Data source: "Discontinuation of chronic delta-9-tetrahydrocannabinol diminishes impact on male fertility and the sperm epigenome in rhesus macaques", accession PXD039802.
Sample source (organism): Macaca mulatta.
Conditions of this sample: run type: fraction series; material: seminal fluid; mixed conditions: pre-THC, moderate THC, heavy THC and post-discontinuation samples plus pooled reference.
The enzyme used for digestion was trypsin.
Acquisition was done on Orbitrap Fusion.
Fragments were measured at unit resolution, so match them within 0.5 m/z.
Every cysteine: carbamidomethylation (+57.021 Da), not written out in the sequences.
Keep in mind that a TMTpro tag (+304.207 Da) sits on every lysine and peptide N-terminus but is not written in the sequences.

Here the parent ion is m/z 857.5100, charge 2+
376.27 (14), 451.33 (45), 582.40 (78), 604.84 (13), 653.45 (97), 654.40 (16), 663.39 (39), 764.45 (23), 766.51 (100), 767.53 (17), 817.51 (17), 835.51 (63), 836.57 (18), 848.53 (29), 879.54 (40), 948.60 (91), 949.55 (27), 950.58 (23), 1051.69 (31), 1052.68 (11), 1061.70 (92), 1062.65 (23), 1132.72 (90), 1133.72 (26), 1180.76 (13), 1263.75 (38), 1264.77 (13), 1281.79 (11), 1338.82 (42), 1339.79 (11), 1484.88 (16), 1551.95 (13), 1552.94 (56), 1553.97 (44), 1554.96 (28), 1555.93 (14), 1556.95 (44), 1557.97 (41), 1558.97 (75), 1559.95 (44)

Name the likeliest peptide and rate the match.
AGTETAILAMK
Confidence: 0.99

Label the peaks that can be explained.
b(1) 376.27 | y(1) 451.33 | y(2) 582.40 | y(3) 653.45 | y(3) 13C 654.40 | b(4) 663.39 | b(5) 764.45 | y(4) 766.51 | y(4) 13C 767.53 | b(6)-H2O 817.51 | b(6) 835.51 | b(6) 13C 836.57 | parent-H2O^2+ 848.53 | y(5) 879.54 | b(7) 948.60 | b(7) 13C 949.55 | y(7) 1051.69 | y(7) 13C 1052.68 | b(8) 1061.70 | b(8) 13C 1062.65 | b(9) 1132.72 | b(9) 13C 1133.72 | y(8) 1180.76 | b(10) 1263.75 | y(9) 1281.79 | y(10) 1338.82 | y(10) 13C 1339.79

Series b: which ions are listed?
b1, b4, b5, b6, b7, b8, b9 and b10.

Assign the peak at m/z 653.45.
You are looking at y(3) at m/z 653.45, which corresponds to the last 3 residues (AMK), charge 1+.

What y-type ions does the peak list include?
y1, y2, y3, y4, y5, y7, y8, y9 and y10.